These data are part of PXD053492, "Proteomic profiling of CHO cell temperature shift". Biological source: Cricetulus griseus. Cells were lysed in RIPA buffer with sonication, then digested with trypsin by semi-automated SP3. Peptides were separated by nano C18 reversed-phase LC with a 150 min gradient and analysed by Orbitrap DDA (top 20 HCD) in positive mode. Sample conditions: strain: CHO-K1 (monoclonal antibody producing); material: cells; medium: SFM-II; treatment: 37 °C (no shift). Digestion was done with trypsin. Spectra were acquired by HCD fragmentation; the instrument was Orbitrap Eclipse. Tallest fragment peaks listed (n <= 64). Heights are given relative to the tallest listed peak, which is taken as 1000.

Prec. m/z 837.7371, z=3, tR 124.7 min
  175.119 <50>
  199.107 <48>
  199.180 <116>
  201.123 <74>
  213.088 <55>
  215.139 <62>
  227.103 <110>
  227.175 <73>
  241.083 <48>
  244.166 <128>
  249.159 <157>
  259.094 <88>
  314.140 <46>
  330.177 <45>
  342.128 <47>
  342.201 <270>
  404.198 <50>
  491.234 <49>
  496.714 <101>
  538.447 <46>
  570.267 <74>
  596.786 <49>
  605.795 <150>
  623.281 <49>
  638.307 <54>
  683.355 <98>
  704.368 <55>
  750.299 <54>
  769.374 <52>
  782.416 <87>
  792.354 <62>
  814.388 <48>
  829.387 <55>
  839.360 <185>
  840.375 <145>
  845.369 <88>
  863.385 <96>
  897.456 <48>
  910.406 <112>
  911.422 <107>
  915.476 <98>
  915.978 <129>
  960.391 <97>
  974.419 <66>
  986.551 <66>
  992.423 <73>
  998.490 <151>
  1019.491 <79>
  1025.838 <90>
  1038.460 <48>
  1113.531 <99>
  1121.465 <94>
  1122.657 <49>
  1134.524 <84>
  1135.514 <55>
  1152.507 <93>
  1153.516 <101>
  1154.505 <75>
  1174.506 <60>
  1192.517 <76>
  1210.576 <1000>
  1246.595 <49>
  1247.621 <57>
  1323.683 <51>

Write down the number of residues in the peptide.
Length: 22 residues.

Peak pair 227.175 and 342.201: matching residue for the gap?
Taking the difference yields 115.026, in agreement with aspartate (D), residue mass 115.027.

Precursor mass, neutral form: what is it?
2510.189 Da, the result of (m/z minus 1.00728) times 3.

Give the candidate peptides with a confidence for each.
LIDLPEDYSSLINQASNFSC(+57.02)PK
Confidence: firm

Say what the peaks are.
- b3, 342.20
- y7, 839.36
- y2, 244.17
- a2, 199.18
- y8, 910.41
- y10+i, 1153.52
- y10, 1152.51
- y20-NH3^2, 1134.52
- b2, 227.18
- y5, 638.31
- y3, 404.20
- b11, 1246.60
- y4, 491.23
- y9, 1038.46
- internal PED, 342.13

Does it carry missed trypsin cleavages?
No.